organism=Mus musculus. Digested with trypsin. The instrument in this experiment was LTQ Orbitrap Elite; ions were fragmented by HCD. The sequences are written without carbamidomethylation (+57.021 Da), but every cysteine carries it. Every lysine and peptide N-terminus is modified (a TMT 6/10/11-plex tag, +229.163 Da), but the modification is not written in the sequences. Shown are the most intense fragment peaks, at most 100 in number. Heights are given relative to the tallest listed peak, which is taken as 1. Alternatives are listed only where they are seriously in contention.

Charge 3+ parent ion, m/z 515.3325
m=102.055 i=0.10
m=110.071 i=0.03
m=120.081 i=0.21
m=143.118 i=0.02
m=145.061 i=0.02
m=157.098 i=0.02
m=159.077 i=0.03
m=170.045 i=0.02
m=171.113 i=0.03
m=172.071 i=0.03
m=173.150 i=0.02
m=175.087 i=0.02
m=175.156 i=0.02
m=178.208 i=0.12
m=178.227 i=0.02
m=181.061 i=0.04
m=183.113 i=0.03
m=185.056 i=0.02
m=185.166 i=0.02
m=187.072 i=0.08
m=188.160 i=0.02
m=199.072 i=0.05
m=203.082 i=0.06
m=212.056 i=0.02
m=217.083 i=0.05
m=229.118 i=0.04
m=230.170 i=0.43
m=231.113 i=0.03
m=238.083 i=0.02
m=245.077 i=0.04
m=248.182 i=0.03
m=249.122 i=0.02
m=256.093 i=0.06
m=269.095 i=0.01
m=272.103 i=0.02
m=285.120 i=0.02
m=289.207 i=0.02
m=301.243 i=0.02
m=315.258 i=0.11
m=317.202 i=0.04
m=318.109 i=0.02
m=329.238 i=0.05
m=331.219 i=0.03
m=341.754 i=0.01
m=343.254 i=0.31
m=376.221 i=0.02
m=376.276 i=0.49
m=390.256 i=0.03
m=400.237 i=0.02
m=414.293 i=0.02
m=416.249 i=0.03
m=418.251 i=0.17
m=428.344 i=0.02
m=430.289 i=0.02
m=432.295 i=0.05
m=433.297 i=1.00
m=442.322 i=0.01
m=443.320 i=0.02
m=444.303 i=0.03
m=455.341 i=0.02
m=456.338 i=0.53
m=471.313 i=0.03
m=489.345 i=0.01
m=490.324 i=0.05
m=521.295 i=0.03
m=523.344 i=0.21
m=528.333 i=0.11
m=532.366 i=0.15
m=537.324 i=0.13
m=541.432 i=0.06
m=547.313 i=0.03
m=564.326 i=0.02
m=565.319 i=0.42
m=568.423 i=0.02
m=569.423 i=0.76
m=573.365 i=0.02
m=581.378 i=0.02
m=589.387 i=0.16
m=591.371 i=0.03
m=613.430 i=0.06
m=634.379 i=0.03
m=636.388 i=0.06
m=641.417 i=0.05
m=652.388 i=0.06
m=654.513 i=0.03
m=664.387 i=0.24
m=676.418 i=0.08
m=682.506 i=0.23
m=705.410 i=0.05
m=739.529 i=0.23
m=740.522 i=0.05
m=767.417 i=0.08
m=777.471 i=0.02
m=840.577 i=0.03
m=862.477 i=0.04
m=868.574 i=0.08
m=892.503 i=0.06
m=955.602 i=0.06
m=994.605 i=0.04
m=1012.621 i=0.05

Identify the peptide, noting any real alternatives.
ILIIGESGVGK
Reliability: 99%

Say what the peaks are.
imm(E) at 102.055; internal IG-CO at 143.118; internal SG at 145.061; internal GV at 157.098; internal GE-CO at 159.077; internal IG at 171.113; internal GE at 187.072; internal ES-H2O at 199.072; internal ES at 217.083; whole tag at 230.170; a1 at 315.258; b1 at 343.254; y1 at 376.276; a2 at 428.344; y2 at 433.297; b2 at 456.338; y3 at 532.366; a3 at 541.432; b3 at 569.423; y4 at 589.387; a4 at 654.513; y5 at 676.418; b4 at 682.506; b5 at 739.529; a6 at 840.577; y7 at 862.477; b6 at 868.574; b7 at 955.602; b8-H2O at 994.605; b8 at 1012.621

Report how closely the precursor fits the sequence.
Against the calculated m/z of 515.3323, the error is +0.4 ppm.